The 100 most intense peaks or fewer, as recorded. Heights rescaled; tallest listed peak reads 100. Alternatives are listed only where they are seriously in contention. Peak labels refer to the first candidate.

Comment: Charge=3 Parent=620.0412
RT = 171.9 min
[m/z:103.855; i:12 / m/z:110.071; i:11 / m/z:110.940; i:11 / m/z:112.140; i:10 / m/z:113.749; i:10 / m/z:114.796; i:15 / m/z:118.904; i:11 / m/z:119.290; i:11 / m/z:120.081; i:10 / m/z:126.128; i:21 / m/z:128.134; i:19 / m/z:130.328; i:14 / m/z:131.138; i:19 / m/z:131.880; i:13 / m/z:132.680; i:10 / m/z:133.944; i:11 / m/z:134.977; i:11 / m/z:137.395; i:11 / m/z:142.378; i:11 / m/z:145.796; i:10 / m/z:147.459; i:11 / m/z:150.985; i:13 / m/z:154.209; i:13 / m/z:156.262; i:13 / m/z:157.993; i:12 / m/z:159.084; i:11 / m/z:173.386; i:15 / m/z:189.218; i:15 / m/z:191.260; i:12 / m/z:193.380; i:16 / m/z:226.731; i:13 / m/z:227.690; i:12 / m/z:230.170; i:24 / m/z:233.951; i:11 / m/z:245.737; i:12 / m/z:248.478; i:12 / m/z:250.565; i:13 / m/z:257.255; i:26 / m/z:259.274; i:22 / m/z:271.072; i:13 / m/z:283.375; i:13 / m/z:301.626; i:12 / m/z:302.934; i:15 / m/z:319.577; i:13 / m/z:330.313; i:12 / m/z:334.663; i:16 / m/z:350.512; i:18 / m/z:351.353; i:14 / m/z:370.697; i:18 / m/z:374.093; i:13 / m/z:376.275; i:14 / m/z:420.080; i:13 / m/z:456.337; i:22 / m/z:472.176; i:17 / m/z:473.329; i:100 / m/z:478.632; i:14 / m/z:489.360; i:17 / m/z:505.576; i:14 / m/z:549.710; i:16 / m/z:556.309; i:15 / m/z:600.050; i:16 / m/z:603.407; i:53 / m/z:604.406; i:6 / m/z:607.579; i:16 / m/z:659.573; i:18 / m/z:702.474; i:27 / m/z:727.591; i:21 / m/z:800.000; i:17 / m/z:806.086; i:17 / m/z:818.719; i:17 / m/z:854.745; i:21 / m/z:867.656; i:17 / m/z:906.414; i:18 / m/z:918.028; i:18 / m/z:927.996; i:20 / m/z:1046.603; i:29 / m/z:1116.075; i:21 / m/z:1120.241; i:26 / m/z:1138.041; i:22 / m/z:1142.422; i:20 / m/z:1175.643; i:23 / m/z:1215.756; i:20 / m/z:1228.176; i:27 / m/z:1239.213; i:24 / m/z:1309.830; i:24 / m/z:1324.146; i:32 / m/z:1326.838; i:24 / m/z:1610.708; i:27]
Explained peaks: 376.275 [y(1)]; 473.329 [y(2)]; 456.337 [b(2)]; 603.407 [b(3)]; 702.474 [b(4)]; 1046.603 [b(8)]; 1175.643 [b(9)]; 120.081 [immonium F]; 230.170 [whole tag]; 126.128 [tag reporter]; 128.134 [tag reporter]; 131.138 [tag reporter]; 604.406 [b(3) M+1]
Match: (tmt)-ILFVASADEPIPK(tmt)
Est. probability: 99%
Other possibilities: none found
Modified residues: a TMT 6/10/11-plex tag on the N-terminus and a TMT 6/10/11-plex tag on K13; Elemental formula: C82[13C]8H146N16[15N]2O23; Calculated mass: 1857.1017 Da; Backbone bonds with an ion: 7 of 12; Protein's organism: Mytilus galloprovincialis; Precursor neutral mass: 1857.102 Da; Order not fixed by the main ion series: I1-L2, A5-D8, P10-I11

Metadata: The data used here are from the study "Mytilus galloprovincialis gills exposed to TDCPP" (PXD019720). Sample organism: Mytilus galloprovincialis. The sample: run type: fraction series; material: gills; mixed conditions: control, solvent control (acetone) and TDCPP 10 µg/L at 7 and 28 days; extract: high pH reversed-phase peptide fraction; fraction: fraction 6. Cleaved with trypsin. The peptides were measured on LTQ Orbitrap Elite.